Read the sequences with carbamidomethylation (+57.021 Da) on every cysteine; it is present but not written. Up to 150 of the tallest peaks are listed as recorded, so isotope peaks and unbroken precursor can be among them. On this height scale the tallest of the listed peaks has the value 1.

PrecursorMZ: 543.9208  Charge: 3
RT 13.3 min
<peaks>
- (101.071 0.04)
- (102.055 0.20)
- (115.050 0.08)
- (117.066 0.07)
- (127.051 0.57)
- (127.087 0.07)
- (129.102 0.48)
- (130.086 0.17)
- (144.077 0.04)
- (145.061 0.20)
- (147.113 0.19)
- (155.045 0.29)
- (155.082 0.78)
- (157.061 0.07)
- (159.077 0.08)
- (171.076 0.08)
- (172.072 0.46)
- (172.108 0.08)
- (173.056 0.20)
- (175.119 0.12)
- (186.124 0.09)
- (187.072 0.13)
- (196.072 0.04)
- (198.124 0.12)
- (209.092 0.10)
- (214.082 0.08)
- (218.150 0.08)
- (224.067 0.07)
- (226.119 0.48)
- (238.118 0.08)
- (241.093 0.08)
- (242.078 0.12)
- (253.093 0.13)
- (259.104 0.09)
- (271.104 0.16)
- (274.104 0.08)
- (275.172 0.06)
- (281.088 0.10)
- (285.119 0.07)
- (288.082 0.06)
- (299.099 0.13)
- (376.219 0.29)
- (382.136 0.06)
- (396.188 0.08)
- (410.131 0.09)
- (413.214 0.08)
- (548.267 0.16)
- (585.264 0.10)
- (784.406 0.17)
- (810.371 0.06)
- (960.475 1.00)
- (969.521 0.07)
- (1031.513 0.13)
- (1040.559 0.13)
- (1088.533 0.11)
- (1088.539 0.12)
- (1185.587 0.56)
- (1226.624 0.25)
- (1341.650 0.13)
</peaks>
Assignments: 147.11 is y1; 218.15 is y2; 275.17 is y3; 376.22 is y4; 548.27 is y6; 960.48 is y10; 1031.51 is y11; 1088.53 is y12; 1185.59 is y13; 172.07 is b2; 259.10 is b3; 129.10 is y1-H2O; 130.09 is y1-NH3; 155.05 is b2-NH3; 241.09 is b3-H2O; 242.08 is b3-NH3; 299.10 is b4-NH3; 144.08 is a2; 226.12 is internal PGA; 274.10 is internal SGE; 285.12 is internal P(ox)GN; 396.19 is internal PGAP(ox)G; 413.21 is internal P(ox)GNK; 585.26 is internal P(ox)GNKGD; 102.06 is E immonium
Proposed sequence: GNSGEPGAP(ox)GNKGDTGAK, probability 70%

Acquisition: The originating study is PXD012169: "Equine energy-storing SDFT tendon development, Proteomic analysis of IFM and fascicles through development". The origin of the sample is Equus caballus. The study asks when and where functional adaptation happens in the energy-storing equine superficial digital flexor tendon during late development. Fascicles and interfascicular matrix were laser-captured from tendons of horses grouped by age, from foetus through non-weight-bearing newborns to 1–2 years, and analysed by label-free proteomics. Sample details: material: superficial digital flexor tendon fascicles; time: 0 days (not weight-bearing). The peptides come from proteins digested with trypsin. Spectra were acquired on Q Exactive.